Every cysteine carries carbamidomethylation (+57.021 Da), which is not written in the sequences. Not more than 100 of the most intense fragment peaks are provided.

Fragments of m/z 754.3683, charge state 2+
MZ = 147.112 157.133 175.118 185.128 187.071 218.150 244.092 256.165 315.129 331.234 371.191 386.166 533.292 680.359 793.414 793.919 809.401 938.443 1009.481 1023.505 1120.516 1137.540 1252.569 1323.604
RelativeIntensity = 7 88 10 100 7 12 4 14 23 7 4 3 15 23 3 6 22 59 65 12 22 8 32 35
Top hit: ALADQAEEFSN[Deamidated]LAK
Estimated confidence: 98%
Modified residues: deamidation on N11; Elemental formula: C65H102N16O25; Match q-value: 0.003; Observed mass: 1506.722 Da; Order not shown by the fragments: A1-L2, S10-N11
Fragment matches: 185.128 (b2) | 157.133 (a2) | 1009.481 (y9) | 938.443 (y8) | 1323.604 (y12) | 1252.569 (y11) | 680.359 (y6) | 315.129 (int. ADQ) | 1120.516 (y10-NH3) | 809.401 (y7) | 533.292 (y5) | 256.165 (b3) | 218.150 (y2) | 1137.540 (y10) | 147.112 (y1) | 187.071 (int. AD) | 331.234 (y3) | 244.092 (int. DQ) | 371.191 (b4) | 386.166 (int. ADQA)

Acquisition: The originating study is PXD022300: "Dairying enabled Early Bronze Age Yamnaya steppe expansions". Sample details: organism: Homo sapiens; material: dental calculus (ancient). The protease here was trypsin. Spectra were acquired on Q Exactive HF.